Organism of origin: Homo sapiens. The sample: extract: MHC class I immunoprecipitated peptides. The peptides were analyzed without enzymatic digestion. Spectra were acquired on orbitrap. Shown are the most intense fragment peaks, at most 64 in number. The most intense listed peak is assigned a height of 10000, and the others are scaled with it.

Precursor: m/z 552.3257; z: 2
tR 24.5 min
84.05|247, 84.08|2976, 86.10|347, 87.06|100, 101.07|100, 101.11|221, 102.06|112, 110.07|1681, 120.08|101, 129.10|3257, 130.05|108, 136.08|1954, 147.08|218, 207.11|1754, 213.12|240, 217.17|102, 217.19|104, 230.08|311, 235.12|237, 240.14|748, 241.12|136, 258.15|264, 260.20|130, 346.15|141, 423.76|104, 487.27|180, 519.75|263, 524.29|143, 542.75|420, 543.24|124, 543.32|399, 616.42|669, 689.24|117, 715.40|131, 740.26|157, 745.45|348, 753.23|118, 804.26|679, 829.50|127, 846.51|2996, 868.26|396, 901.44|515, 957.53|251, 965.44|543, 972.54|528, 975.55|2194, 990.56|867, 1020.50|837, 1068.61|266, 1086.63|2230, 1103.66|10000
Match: KETESLRKI
Probability: 98%
Mods: none
Elemental formula: C47H86N14O16
Theoretical neutral mass: 1102.6346 Da
Mass error: +2.0 ppm
Explained intensity: 31%
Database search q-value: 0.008
Protein match: Sodium channel and clathrin linker 1 (SCLT1, Q96NL6)
Location: 525-533
Organism: Homo sapiens
Observed mass: 1102.637 Da
Order taken from the database: S5-R7
Peaks accounted for: {"846.51": "y7", "84.08": "imm K-NH3", "975.55": "y8", "240.14": "b2-H2O", "616.42": "y5", "972.54": "b8", "543.32": "parent-H2O^2", "745.45": "y6", "86.10": "imm L/I", "258.15": "b2", "957.53": "y8-H2O", "84.05": "imm E-H2O", "101.11": "a1", "241.12": "b2-NH3", "260.20": "y2", "102.06": "imm E", "423.76": "y7^2"}